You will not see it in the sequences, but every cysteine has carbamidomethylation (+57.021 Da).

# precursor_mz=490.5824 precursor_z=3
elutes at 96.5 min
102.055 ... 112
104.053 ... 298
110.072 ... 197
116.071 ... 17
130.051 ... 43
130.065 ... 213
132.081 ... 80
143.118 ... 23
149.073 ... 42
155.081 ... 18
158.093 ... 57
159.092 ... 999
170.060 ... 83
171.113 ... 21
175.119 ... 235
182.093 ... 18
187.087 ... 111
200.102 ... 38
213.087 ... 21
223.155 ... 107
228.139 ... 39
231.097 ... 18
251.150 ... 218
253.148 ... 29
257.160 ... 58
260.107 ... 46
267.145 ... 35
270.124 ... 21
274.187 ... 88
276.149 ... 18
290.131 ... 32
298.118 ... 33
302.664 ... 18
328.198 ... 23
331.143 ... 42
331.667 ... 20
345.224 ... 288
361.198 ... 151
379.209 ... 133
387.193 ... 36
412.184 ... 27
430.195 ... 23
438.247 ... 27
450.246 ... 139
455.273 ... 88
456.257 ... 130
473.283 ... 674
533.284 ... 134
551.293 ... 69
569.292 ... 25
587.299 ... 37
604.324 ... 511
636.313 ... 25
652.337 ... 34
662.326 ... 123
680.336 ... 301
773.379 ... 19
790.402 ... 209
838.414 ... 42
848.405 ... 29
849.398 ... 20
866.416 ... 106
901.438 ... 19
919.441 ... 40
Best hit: HLQATEWMQAVR
Reliability: 99%
PTMs: none
Formula: C64H100N20O18S
Monoisotopic mass: 1468.7245 Da
Precursor mass error: +0.6 ppm
Matched intensity: 86%
Cleavages seen: 10 of 11
Protein match: Uncharacterized protein (LtaPh_0305800, A0A640K7D3)
Position in protein: 233-244
Peaks accounted for: 175.119 y1, 274.187 y2, 345.224 y3, 473.283 y4, 604.324 y5, 302.664 y5^2+, 790.402 y6, 919.441 y7, 251.150 b2, 379.209 b3, 450.246 b4, 551.293 b5, 276.149 b5^2+, 680.336 b6, 866.416 b7, 158.093 y1-NH3, 257.160 y2-NH3, 328.198 y3-NH3, 455.273 y4-H2O, 456.257 y4-NH3, 587.299 y5-NH3, 773.379 y6-NH3, 387.193 y6-NH3^2+, 901.438 y7-H2O, 361.198 b3-H2O, 533.284 b5-H2O, 267.145 b5-H2O^2+, 662.326 b6-H2O, 331.667 b6-H2O^2+, 848.405 b7-H2O, 223.155 a2, 652.337 a6, 143.118 int AV-CO, 171.113 int AV, 200.102 int QA, 213.087 int TE-H2O, 231.097 int TE, 260.107 int MQ, 331.143 int MQA, 430.195 int QATE, 102.055 immonium E, 104.053 immonium M, 110.072 immonium H, 159.092 immonium W

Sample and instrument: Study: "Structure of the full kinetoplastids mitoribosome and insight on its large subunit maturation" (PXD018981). Species listed for the study: Leishmania tarentolae and Trypanosoma cruzi cruzi. Protein digestion was performed with trypsin. Mass spectrometer: Q Exactive.